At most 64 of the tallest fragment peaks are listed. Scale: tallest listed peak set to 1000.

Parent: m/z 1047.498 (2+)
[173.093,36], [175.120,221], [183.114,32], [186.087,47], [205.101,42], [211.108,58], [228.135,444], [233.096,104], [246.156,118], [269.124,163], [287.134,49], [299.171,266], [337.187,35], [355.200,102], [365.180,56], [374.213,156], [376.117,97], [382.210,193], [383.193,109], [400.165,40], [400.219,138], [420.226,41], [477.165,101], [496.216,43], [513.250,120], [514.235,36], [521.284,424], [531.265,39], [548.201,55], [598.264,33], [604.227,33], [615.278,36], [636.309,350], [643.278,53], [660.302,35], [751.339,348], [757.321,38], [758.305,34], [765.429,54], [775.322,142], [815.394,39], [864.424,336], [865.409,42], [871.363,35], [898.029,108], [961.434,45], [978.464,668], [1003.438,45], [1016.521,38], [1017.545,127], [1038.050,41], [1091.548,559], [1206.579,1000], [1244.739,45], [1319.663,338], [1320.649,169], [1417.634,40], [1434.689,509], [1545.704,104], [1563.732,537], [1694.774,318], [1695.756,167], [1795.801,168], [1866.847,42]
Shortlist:
1) LNATMEDIDLNLDDFQAR [50%]
2) LNATMEDLDLNLDDFQAR [50%]
I/L variants: identical fragment masses.
Precursor neutral mass: 2092.981 Da
Peak labels, taking the likeliest candidate: 173.093 = internal AT; 175.120 = y1; 186.087 = internal NA; 205.101 = internal TM-CO; 211.108 = b2-NH3; 228.135 = b2; 233.096 = internal TM; 246.156 = y2; 269.124 = internal NAT-H2O; 287.134 = internal NAT; 299.171 = b3; 374.213 = y3; 376.117 = internal MED; 382.210 = b4-H2O; 383.193 = b4-NH3; 400.219 = b4; 477.165 = internal TMED; 513.250 = b5-H2O; 514.235 = b5-NH3; 521.284 = y4; 531.265 = b5; 636.309 = y5; 643.278 = b6-NH3; 660.302 = b6; 751.339 = y6; 757.321 = b7-H2O; 758.305 = b7-NH3; 775.322 = b7; 864.424 = y7; 961.434 = y8-NH3; 978.464 = y8; 1003.438 = b9; 1091.548 = y9; 1206.579 = y10; 1319.663 = y11; 1434.689 = y12; 1545.704 = y13-H2O; 1563.732 = y13; 1694.774 = y14; 1795.801 = y15; 1866.847 = y16

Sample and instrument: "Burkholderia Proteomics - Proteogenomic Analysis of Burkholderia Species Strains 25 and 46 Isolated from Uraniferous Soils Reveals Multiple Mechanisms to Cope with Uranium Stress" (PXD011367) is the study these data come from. The sample was obtained from Burkholderia sp. H5.7(2011). Experimental condition: strain: SRS-46; genome: SAMN08567954; material: cells; treatment: untreated (no uranium); dose: 0 µM uranium; time: 1 day; medium: 4 M medium with 0.04% yeast extract. The digesting enzyme was trypsin. Instrument: Q Exactive.